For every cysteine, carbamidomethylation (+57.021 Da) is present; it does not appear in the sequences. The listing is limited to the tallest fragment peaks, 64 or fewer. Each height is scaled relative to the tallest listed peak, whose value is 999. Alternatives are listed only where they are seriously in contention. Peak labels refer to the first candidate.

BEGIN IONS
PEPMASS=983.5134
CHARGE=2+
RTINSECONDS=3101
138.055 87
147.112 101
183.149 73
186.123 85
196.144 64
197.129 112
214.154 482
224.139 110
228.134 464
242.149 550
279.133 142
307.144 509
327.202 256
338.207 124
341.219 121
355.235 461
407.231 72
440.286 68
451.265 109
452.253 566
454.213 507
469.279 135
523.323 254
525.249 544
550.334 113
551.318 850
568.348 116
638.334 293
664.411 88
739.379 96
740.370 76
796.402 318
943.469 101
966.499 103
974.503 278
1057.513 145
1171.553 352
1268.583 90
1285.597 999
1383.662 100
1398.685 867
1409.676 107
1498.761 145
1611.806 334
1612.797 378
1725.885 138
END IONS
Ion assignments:
- 147.112: y1 +K
- 307.144: y2 +C
- 454.213: y3 +F
- 525.249: y4 +A
- 638.334: y5 +L
- 739.379: y6 +T
- 796.402: y7 +G
- 943.469: y8 +F
- 1057.513: y9 +N
- 1171.553: y10 +N
- 1285.597: y11 +N
- 1398.685: y12 +I
- 1611.806: y14 +NV
- 242.149: b2 +QL
- 355.235: b3 +L
- 469.279: b4 +N
- 568.348: b5 +V
- 1268.583: y11-17
- 740.370: y13-18^2
- 224.139: b2-18
- 338.207: b3-17
- 451.265: b4-18
- 452.253: b4-17
- 550.334: b5-18
- 551.318: b5-17
- 664.411: b6-17
- 214.154: a2
- 974.503: precursor-18^2
- 228.134: internal LN
- 327.202: internal LNV
- 341.219: internal LLN
- 440.286: internal LLNV
- 1612.797: y14 iso1
Peptide: QLLNVINNNFGTLAFCK 0.99
Modifications: only the fixed ones; Elemental formula: C88H140N24O25S; Calculated monoisotopic mass: 1965.0142 Da; Precursor error: -1.0 ppm; Bond coverage: 15 of 16; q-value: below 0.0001; From protein: Methionine aminopeptidase 2 (NEZAVI_LOCUS5968, A0A9P0MH79); Residues: 385-401; Species: Nezara viridula

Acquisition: The origin of the sample is Nezara viridula. Sample details: material: salivary glands; sex and stage: mature female; extract: soluble protein extract, trypsin digest. Protease used: trypsin. Instrument: Q Exactive Plus.